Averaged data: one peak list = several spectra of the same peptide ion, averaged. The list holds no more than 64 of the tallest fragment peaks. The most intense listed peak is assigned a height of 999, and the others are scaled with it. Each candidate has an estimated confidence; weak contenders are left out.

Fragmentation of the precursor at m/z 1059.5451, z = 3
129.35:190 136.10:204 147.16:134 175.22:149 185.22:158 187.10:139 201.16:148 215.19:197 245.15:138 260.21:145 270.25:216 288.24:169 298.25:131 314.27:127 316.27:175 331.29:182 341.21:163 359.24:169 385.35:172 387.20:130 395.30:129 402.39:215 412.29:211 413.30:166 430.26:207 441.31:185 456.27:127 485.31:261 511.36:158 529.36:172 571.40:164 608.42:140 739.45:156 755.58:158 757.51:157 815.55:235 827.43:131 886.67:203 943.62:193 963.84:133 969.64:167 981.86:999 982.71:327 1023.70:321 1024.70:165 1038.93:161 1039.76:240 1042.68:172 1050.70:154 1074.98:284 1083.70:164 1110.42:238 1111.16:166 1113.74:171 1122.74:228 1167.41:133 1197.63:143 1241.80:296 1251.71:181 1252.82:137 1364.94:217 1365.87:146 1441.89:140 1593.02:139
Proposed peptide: SSLAAVDEALAADPSN(+0.98)ADLLEVHEELLAAIK
ID confidence: confident, 99%
Modified residues: deamidation on N16
Formula: C138H226N34O51
Theoretical neutral mass: 3175.6136 Da
Cleavages seen: 17 of 30
Peaks accounted for:
- 147.16: y1
- 331.29: y3
- 402.39: y4
- 886.67: y8
- 1023.70: y9
- 1122.74: y10
- 1251.71: y11
- 1364.94: y12
- 1593.02: y14
- 981.86: y18^2
- 1039.76: y19^2
- 1167.41: y22^2
- 175.22: b2
- 288.24: b3
- 359.24: b4
- 430.26: b5
- 529.36: b6
- 314.27: y3-NH3
- 385.35: y4-NH3
- 270.25: b3-H2O
- 341.21: b4-H2O
- 412.29: b5-H2O
- 511.36: b6-H2O
- 260.21: y2 or a3
- 757.51: y7 or b16^2
- 1024.70: y9 M+1
- 1252.82: y11 M+1
- 1365.87: y12 M+1

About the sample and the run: The sample was sourced from Zea mays. Fragment ions were generated by HCD. Fragment masses are of low resolution, good to about 0.5 m/z.